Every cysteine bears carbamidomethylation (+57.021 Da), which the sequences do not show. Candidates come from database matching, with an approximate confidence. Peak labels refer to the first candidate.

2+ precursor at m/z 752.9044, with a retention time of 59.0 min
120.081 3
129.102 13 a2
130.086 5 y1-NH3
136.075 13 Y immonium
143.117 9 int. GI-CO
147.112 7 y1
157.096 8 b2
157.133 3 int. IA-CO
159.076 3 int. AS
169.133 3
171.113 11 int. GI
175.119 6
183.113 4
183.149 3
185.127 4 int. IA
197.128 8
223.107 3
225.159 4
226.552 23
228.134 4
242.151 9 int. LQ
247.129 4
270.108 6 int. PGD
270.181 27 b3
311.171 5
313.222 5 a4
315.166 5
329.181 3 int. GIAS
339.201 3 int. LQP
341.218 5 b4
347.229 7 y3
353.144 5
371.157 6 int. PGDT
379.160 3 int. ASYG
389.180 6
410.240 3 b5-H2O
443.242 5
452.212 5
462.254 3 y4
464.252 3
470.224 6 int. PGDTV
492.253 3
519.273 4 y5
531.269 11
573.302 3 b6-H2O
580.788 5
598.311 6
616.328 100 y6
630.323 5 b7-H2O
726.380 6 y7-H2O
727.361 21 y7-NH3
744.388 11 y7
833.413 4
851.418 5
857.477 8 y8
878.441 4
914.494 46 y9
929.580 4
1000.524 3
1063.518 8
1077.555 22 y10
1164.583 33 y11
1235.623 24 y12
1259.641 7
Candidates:
  VGIASYGLQPGDTVK (prob. 0.99)
PTMs: none
Monoisotopic mass: 1503.7933 Da
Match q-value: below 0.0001
Protein match: Alanine racemase (Ferpe_1270, H9UCV7)
Residues: 211-225
Species: Fervidobacterium pennivorans
Residues the ladder does not order: V1-G2, T13-V14

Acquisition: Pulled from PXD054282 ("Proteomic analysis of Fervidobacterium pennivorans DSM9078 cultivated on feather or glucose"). Organism: Fervidobacterium pennivorans DSM 9078. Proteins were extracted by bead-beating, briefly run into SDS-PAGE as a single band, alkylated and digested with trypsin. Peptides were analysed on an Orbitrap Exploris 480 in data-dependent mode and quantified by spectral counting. The sample: strain: DSM 9078; genome: CP003260. For digestion, trypsin was used. MS used: Orbitrap Exploris 480.